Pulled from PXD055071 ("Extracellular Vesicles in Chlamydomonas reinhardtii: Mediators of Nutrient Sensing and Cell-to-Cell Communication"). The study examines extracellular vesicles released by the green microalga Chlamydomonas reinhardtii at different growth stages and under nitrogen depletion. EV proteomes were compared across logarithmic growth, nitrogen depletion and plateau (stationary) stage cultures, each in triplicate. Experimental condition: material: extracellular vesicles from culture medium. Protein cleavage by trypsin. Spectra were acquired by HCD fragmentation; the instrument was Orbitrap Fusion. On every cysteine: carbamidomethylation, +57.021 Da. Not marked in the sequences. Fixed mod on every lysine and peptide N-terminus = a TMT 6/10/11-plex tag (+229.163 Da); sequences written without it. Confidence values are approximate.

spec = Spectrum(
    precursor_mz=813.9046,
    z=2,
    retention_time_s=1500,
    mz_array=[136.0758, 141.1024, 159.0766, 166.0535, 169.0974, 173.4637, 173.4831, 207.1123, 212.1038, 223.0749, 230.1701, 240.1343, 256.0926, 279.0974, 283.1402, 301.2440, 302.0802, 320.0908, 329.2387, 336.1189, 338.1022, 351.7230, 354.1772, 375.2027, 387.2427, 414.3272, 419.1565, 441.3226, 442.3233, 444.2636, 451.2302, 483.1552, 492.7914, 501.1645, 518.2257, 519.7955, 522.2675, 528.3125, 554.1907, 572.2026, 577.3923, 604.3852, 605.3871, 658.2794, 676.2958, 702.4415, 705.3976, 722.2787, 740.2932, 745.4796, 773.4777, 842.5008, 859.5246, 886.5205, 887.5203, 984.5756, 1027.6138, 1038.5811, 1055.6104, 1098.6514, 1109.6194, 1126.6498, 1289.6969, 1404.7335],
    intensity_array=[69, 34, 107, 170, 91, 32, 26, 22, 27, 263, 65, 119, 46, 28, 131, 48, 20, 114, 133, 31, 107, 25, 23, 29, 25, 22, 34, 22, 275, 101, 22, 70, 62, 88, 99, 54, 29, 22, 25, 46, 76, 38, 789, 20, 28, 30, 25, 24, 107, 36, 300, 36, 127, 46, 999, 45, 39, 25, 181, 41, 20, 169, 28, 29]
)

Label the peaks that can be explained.
  166.0535 y1 +M(ox)
  223.0749 y2 +G
  338.1022 y3 +D
  501.1645 y4 +Y
  572.2026 y5 +A
  740.2932 y7 +PA
  329.2387 b1 +V
  442.3233 b2 +L
  605.3871 b3 +Y
  702.4415 b4 +P
  773.4777 b5 +A
  887.5203 b6 +N
  984.5756 b7 +P
  1055.6104 b8 +A
  1126.6498 b9 +A
  1404.7335 b11 +YD
  159.0766 y2-CH4SO
  320.0908 y3-H2O
  483.1552 y4-H2O
  554.1907 y5-H2O
  676.2958 y7-CH4SO
  722.2787 y7-H2O
  1038.5811 b8-NH3
  1109.6194 b9-NH3
  301.2440 a1
  414.3272 a2
  577.3923 a3
  745.4796 a5
  859.5246 a6
  1027.6138 a8
  1098.6514 a9
  141.1024 internal PA-CO
  169.0974 internal PA
  212.1038 internal NP
  240.1343 internal PAA
  279.0974 internal YD
  283.1402 internal PAN
  336.1189 internal YDG
  354.1772 internal ANPA
  451.2302 internal PANPA
  518.2257 internal PAAYD
  522.2675 internal PANPAA
  136.0758 Imm-Y
  230.1701 cleaved tag

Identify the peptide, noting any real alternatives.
{"VLYPANPAAYDGM(ox)": "very high"}

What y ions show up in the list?
y1, y2, y3, y4, y5 and y7.

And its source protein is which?
Pherophorin domain-containing protein (CHLRE_08g364950v5, A0A2K3DGV5), residues 561 to 573 (not unique: other genes encoding it, 9).

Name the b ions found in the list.
b1, b2, b3, b4, b5, b6, b7, b8, b9 and b11.